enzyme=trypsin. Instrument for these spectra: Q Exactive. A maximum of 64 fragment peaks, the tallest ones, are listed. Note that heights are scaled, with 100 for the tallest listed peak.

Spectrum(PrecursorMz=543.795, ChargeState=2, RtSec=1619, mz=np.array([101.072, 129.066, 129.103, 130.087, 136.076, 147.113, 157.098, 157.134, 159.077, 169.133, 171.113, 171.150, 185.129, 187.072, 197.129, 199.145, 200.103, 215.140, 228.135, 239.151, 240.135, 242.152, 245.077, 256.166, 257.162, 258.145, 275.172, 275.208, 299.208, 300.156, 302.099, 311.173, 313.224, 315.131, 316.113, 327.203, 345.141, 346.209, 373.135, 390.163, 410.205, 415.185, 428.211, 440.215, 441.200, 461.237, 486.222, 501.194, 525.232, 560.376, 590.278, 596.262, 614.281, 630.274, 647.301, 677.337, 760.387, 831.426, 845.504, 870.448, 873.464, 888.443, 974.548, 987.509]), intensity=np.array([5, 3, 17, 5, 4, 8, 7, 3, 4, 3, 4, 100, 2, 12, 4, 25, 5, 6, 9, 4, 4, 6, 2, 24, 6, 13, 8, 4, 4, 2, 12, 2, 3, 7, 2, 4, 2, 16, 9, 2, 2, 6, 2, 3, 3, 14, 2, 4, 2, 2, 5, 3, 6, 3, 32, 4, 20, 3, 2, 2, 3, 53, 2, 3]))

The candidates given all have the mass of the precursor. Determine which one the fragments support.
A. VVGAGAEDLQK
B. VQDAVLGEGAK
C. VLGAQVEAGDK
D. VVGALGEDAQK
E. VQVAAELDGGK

Answer: D

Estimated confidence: near certain, 99%
Peak identities: 147.11 y1 | 275.17 y2 | 346.21 y3 | 461.24 y4 | 590.28 y5 | 647.30 y6 | 760.39 y7 | 831.43 y8 | 888.44 y9 | 987.51 y10 | 199.15 b2 | 256.17 b3 | 327.20 b4 | 129.10 y1-H2O | 130.09 y1-NH3 | 257.16 y2-H2O | 258.15 y2-NH3 | 630.27 y6-NH3 | 171.15 a2 | 299.21 a4 | 129.07 int. GA | 157.10 int. VG | 157.13 int. AL-CO | 159.08 int. GE-CO | 171.11 int. LG | 185.13 int. AL | 187.07 int. GE | 200.10 int. AQ | 228.14 int. VGA | 242.15 int. GAL | 245.08 int. ED | 300.16 int. LGE | 302.10 int. GED | 315.13 int. DAQ | 316.11 int. EDA | 373.14 int. GEDA | 415.19 int. LGED | 101.07 Q immonium